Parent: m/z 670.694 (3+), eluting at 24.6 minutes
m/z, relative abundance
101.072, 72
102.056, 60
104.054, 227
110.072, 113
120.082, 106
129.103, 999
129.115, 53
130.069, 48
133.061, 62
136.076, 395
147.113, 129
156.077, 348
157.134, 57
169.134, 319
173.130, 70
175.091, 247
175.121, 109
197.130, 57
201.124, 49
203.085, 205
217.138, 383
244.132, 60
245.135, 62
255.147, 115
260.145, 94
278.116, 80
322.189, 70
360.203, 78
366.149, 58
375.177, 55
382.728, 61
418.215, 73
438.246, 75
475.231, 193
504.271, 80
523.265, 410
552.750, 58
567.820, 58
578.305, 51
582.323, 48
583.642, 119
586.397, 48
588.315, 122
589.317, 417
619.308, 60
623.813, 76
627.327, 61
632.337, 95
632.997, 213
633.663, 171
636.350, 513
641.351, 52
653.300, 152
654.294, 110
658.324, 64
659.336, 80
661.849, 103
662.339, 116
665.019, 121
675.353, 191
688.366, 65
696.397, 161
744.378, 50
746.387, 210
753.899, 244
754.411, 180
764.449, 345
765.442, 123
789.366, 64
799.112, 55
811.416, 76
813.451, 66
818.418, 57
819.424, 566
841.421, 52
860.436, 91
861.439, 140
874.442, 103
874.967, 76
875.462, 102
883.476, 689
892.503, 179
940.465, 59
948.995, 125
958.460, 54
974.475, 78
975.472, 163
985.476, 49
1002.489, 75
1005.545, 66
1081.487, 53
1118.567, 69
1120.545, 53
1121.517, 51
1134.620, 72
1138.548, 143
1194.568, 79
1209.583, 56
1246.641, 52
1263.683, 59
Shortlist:
#1 LMKMDKEELQKLYNAR: near certain
Mods: none; Molecular formula: C87H148N24O26S2; Monoisotopic mass: 2009.0438 Da; Cleavages seen: 13 of 15; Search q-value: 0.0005; Protein: 2Fe-2S iron-sulfur cluster binding domain-containing protein (SAMN02745219_03088, A0A1M6L940); Measured neutral mass: 2009.060 Da
Matched peaks:
mz,ion
101.072,imm(Q)
102.056,imm(E)
104.054,imm(M)
129.115,imm(R)
136.076,imm(Y)
175.121,y_1
217.138,a_2
244.132,internal DK
245.135,b_2
260.145,internal MK
278.116,internal YN
360.203,y_3
382.728,y_6 2+
438.246,y_7-NH3 2+
504.271,b_4
523.265,y_4
567.820,y_9 2+
589.317,y_14 3+
619.308,b_5
623.813,b_10 2+
632.337,y_10 2+
632.997,y_15 3+
636.350,y_5
665.019,precursor-NH3 3+
696.397,y_11 2+
753.899,y_12 2+
764.449,y_6
819.424,y_13 2+
874.442,b_14-NH3 2+
874.967,y_14-NH3 2+
875.462,y_14-NH3 2+ M+1
883.476,y_14 2+
892.503,y_7
940.465,y_15-NH3 2+
948.995,y_15 2+
1118.567,b_9
1134.620,y_9
1246.641,b_10
1263.683,y_10

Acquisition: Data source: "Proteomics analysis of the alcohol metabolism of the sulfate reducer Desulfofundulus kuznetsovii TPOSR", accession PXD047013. The sample under study is from Desulfofundulus sp. TPOSR. Recorded for this sample: strain: TPOSR (DSM 110707); genome: GCF_011393055.1; material: cells; treatment: methanol (20 mM) as electron donor; time: mid-exponential phase. Protease: trypsin. Acquisition details: instrument Orbitrap Exploris 480, fragmentation HCD.